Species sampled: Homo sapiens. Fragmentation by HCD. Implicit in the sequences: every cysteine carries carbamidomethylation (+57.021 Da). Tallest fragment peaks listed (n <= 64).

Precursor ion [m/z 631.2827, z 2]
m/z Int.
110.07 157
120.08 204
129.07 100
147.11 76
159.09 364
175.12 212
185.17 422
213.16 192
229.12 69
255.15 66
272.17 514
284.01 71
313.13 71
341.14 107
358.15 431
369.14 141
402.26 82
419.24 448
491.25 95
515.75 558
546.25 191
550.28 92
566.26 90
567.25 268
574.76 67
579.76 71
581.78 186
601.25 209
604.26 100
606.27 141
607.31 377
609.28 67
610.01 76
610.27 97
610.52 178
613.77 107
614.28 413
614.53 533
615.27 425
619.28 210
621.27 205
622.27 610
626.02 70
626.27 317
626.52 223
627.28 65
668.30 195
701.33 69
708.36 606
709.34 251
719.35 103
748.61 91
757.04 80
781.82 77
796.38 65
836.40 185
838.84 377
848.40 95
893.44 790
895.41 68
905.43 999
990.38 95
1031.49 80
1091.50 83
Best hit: ACHGQTGMFPR, 99%
Mods: only the fixed ones
Elemental formula: C52H80N18O15S2
Theoretical neutral mass: 1260.5492 Da
Error: +1.3 ppm
Bonds covered: 9 of 10
From protein: Growth factor receptor-bound protein 2 (GRB2, P62993)
Organism: Homo sapiens
Residues whose order the peaks leave open: A1-C2
Labelled peaks: {"H immonium": 110.07, "F immonium": 120.08, "y1": 175.12, "y2-NH3": 255.15, "y2": 272.17, "a3": 341.14, "b3": 369.14, "y3": 419.24, "y9++": 515.75, "y4": 550.28, "y5": 607.31, "p-H2O++": 622.27, "y6": 708.36, "y7": 836.40, "y8": 893.44, "b9": 990.38}